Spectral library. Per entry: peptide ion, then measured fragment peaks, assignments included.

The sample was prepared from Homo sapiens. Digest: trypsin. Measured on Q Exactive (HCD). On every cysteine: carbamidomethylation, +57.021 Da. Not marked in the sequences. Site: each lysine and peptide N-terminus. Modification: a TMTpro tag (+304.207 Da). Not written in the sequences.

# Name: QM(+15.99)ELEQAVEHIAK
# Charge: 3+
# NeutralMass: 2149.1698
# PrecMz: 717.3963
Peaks
101.071 / 20% [Imm-Q]
102.055 / 19% [Imm-E]
110.072 / 100% [Imm-H]
120.081 / 24%
136.076 / 18%
159.092 / 9%
175.119 / 29%
183.055 / 12%
200.103 / 7% [int. QA]
221.103 / 10%
223.155 / 13% [int. HI-28]
230.170 / 22%
233.180 / 12%
240.098 / 8% [int. EQ-18]
245.095 / 15%
249.098 / 9% [int. EH-18]
251.150 / 7% [int. HI]
258.109 / 9% [int. EQ]
262.151 / 9%
267.109 / 15% [int. EH]
288.203 / 15%
305.214 / 31% [tag ion]
315.693 / 8%
355.179 / 11%
357.165 / 15%
386.753 / 8% [y4^2]
388.288 / 10%
404.283 / 19%
405.279 / 7% [a1]
411.721 / 9%
418.298 / 7%
433.274 / 20% [b1]
434.255 / 11%
451.320 / 80% [y1]
452.283 / 10%
476.243 / 8%
505.329 / 6% [y2-17]
517.367 / 10%
522.357 / 96% [y2]
533.325 / 23%
543.791 / 9%
550.388 / 14%
575.790 / 12%
580.308 / 7% [b2]
588.404 / 11%
635.441 / 36% [y3]
645.353 / 16% [b3-64]
709.349 / 23% [b3]
713.452 / 11%
743.463 / 12%
758.437 / 15% [b4-64]
772.501 / 14% [y4]
814.497 / 8%
822.434 / 13% [b4]
887.480 / 16% [b5-64]
901.546 / 7% [y5]
911.531 / 19%
951.477 / 14% [b5]
1015.537 / 10% [b6-64]
1086.576 / 12% [b7-64]
1150.571 / 7% [b7]
1275.525 / 6%
1276.531 / 7%
1314.686 / 7% [b9-64]
END
Posterior probability: 99%

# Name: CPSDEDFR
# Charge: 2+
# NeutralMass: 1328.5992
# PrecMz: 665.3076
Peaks
101.071 / 22%
102.056 / 5% [Imm-E]
104.071 / 4%
110.072 / 6%
112.087 / 7% [Imm-R-17]
113.071 / 3%
115.087 / 6%
116.071 / 5%
120.081 / 21% [Imm-F]
136.076 / 16%
141.102 / 7%
143.118 / 4%
145.061 / 5%
153.102 / 3%
155.082 / 3%
157.097 / 3% [int. PS-28]
158.093 / 13% [y1-17]
159.091 / 3%
167.082 / 4% [int. PS-18]
167.093 / 18%
172.108 / 4%
175.119 / 40% [y1]
185.093 / 5% [int. PS]
190.098 / 7%
199.071 / 3%
201.124 / 3%
213.087 / 3%
213.123 / 4%
230.170 / 6%
235.108 / 3%
244.093 / 3%
245.077 / 3% [int. DE]
258.145 / 27%
261.157 / 3%
286.140 / 3%
300.118 / 4% [int. PSD]
305.161 / 11% [y2-17]
305.214 / 7% [tag ion]
322.187 / 100% [y2]
346.209 / 3%
374.236 / 3%
388.290 / 3%
429.162 / 4% [int. PSDE]
437.215 / 6% [y3]
437.251 / 8% [a1]
451.321 / 9%
465.246 / 17% [b1]
526.179 / 3%
544.190 / 8% [int. PSDED]
566.258 / 16% [y4]
764.356 / 4% [b4]
848.348 / 4% [y7-17]
865.365 / 6% [y7]
896.449 / 4%
919.454 / 3%
1008.430 / 6% [b6]
1151.448 / 4%
1156.467 / 3%
1157.465 / 5%
1168.471 / 7%
1169.471 / 12%
1172.483 / 7%
1173.482 / 9%
1174.490 / 10%
END
Posterior probability: 99%

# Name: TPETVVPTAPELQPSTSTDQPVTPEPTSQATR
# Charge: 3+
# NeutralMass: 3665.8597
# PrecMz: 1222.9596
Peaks
103.505 / 4%
169.133 / 5% [int. VP-28]
171.113 / 4% [int. PT-28]
175.119 / 7% [y1]
181.097 / 18% [int. PT-18]
197.128 / 8% [int. VP]
199.108 / 17% [int. PT]
227.102 / 37% [int. PE]
252.134 / 13% [int. PTA-18]
268.129 / 7% [int. PST-18]
270.145 / 8% [int. PTA]
276.166 / 4% [y2]
280.165 / 4% [int. VPT-18]
286.139 / 4% [int. PST]
298.139 / 5% [int. APE]
298.176 / 6% [int. VPT]
305.214 / 4% [tag ion]
310.139 / 4% [int. PET-18]
328.150 / 4% [int. PET]
340.186 / 18% [int. PEL]
347.204 / 5% [y3]
357.213 / 7%
362.236 / 5%
378.267 / 6% [a1]
406.262 / 66% [b1]
407.735 / 9%
416.740 / 4%
450.235 / 4%
468.245 / 22% [int. PELQ]
475.262 / 4% [y4]
496.240 / 8% [int. PTAPE]
539.283 / 4%
562.294 / 5% [y5]
589.246 / 7% [int. PSTSTD]
606.273 / 5%
609.324 / 5% [int. PTAPEL]
632.357 / 14% [b3]
699.295 / 4%
715.394 / 13% [b4-18]
717.305 / 9%
733.405 / 30% [b4]
737.382 / 7%
743.368 / 5% [y7-17]
760.394 / 40% [y7]
788.445 / 4%
804.479 / 12% [a5]
814.463 / 14% [b5-18]
832.473 / 68% [b5]
903.548 / 7% [a6]
913.531 / 4% [b6-18]
930.539 / 4%
931.541 / 100% [b6]
986.490 / 61% [y9]
1043.512 / 7%
1087.537 / 28% [y10]
1129.643 / 5% [b8]
1182.667 / 4% [b9-18]
1186.606 / 4% [y11]
1200.680 / 9% [b9]
1283.659 / 43% [y12]
1394.696 / 8% [y13-17]
1411.717 / 11% [y13]
1526.747 / 4% [y14]
1999.961 / 11% [y19]
END
Posterior probability: 99%

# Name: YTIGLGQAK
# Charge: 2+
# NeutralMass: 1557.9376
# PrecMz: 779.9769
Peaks
101.071 / 10% [Imm-Q]
120.081 / 14%
136.076 / 11% [Imm-Y]
141.102 / 8%
142.087 / 10%
143.118 / 11% [int. IG-28]
158.093 / 9%
161.544 / 6%
167.093 / 13%
171.113 / 8% [int. IG]
175.119 / 14%
179.170 / 6%
187.108 / 6%
187.144 / 7%
230.170 / 57%
232.177 / 12%
233.180 / 29%
261.156 / 12%
304.231 / 7%
305.214 / 61% [tag ion]
315.203 / 10%
321.210 / 16%
358.735 / 10%
388.289 / 16%
420.159 / 13%
440.283 / 47% [a1]
451.320 / 84% [y1]
467.276 / 7%
468.278 / 100% [b1]
522.358 / 55% [y2]
525.300 / 16%
541.332 / 12% [a2]
551.315 / 20% [b2-18]
568.325 / 6%
569.326 / 99% [b2]
633.389 / 6% [y3-17]
650.418 / 13% [y3]
654.415 / 20% [a3]
664.398 / 20% [b3-18]
682.410 / 43% [b3]
707.438 / 62% [y4]
716.409 / 6%
717.405 / 10%
721.425 / 9% [b4-18]
734.355 / 7%
739.432 / 66% [b4]
820.523 / 18% [y5]
824.521 / 16% [a5]
852.515 / 33% [b5]
860.517 / 6% [y6-17]
877.544 / 62% [y6]
909.537 / 23% [b6]
926.563 / 9%
990.628 / 16% [y7]
1009.604 / 9% [a7]
1037.594 / 27% [b7]
1091.680 / 15% [y8]
1108.637 / 15% [b8]
1254.740 / 8%
1397.807 / 17%
1398.810 / 26%
1401.821 / 18%
1402.829 / 19%
1403.830 / 27%
END
Posterior probability: 99%

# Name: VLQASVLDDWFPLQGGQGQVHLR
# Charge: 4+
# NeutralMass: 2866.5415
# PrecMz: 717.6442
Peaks
101.071 / 26% [Imm-Q]
104.071 / 7%
120.081 / 19% [Imm-F]
136.076 / 6%
143.118 / 17%
157.134 / 7%
159.092 / 62% [Imm-W]
159.113 / 7% [int. SV-28]
175.119 / 15% [y1]
183.149 / 23% [int. PL-28]
185.129 / 6%
187.108 / 6% [int. SV]
211.144 / 12% [int. PL]
217.134 / 6% [int. FP-28]
233.113 / 14%
242.150 / 9% [int. LQ]
245.129 / 7% [int. FP]
256.202 / 11%
274.119 / 8% [int. DW-28]
288.203 / 9% [y2]
300.706 / 8%
302.114 / 8% [int. DW]
305.214 / 14% [tag ion]
312.155 / 7%
323.216 / 21%
330.166 / 38%
339.203 / 11% [int. PLQ]
344.146 / 14% [int. LDD]
348.177 / 23%
358.735 / 8%
376.288 / 18% [a1]
393.246 / 15%
404.283 / 100% [b1]
417.141 / 11% [int. DDW]
425.262 / 17% [y3]
451.321 / 14%
503.352 / 49%
517.367 / 68% [b2]
524.331 / 7% [y4]
531.284 / 6%
531.778 / 8% [y10-17^2]
534.394 / 9%
563.300 / 6%
583.324 / 10%
622.385 / 14%
645.359 / 16% [y12^2]
645.426 / 40% [b3]
709.411 / 15% [y6]
785.485 / 35% [b5-18]
803.495 / 20% [b5]
844.526 / 7%
884.553 / 7% [b6-18]
894.489 / 9% [y8]
902.563 / 7% [b6]
905.439 / 6%
906.439 / 36%
951.513 / 43% [y9]
1005.507 / 26%
1062.547 / 9% [y10-17]
1079.573 / 23% [y10]
1192.657 / 9% [y11]
1272.684 / 7% [y12-17]
1289.709 / 48% [y12]
1436.779 / 6% [y13]
END
Posterior probability: 99%